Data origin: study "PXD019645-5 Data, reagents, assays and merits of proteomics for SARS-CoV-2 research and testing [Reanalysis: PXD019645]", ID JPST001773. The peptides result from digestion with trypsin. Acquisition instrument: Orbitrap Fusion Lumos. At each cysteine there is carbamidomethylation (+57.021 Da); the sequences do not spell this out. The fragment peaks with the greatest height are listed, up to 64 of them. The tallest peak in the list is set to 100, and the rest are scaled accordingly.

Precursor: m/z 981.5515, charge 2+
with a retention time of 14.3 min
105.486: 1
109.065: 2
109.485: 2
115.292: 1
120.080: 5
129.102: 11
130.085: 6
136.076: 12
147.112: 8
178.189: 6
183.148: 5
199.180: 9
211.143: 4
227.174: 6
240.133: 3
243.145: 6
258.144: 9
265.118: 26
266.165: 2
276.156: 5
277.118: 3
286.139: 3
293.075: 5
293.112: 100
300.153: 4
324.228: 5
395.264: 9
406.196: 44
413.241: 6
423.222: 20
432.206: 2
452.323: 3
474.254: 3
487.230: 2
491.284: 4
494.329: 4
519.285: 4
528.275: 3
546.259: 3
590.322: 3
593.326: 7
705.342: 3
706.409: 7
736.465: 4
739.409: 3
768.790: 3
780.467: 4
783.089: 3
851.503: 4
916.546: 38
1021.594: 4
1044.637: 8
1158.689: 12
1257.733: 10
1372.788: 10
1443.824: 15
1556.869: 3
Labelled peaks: 147.112 -> y1 +K, 276.156 -> y2 +E, 423.222 -> y3 +F, 593.326 -> y5 +AV, 706.409 -> y6 +I, 916.546 -> y8 +PI, 1044.637 -> y9 +K, 1158.689 -> y10 +N, 1257.733 -> y11 +V, 1372.788 -> y12 +D, 1443.824 -> y13 +A, 293.112 -> b2 +YE, 406.196 -> b3 +L, 519.285 -> b4 +I, 590.322 -> b5 +A, 705.342 -> b6 +D, 129.102 -> y1-H2O, 130.085 -> y1-NH3, 258.144 -> y2-H2O, 265.118 -> a2, 491.284 -> a4, 183.148 -> internal-PI-CO, 199.180 -> internal-LI-CO, 211.143 -> internal-PI, 227.174 -> internal-LI, 243.145 -> internal-NK, 277.118 -> internal-FE, 286.139 -> internal-ADV, 300.153 -> internal-IAD, 324.228 -> internal-PII, 395.264 -> internal-PIIA, 413.241 -> internal-LIAD, 452.323 -> internal-KPII, 494.329 -> internal-PIIAV, 120.080 -> imm F, 136.076 -> imm Y
Leading candidate: YELIADVNKPIIAVFEK
Reliability: near certain
Modifications: none; Theoretical neutral mass: 1961.0874 Da; Explained intensity: 87%; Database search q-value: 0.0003; Measured neutral mass: 1961.088 Da; Order taken from the database: Y1-E2, P10-I11, A13-V14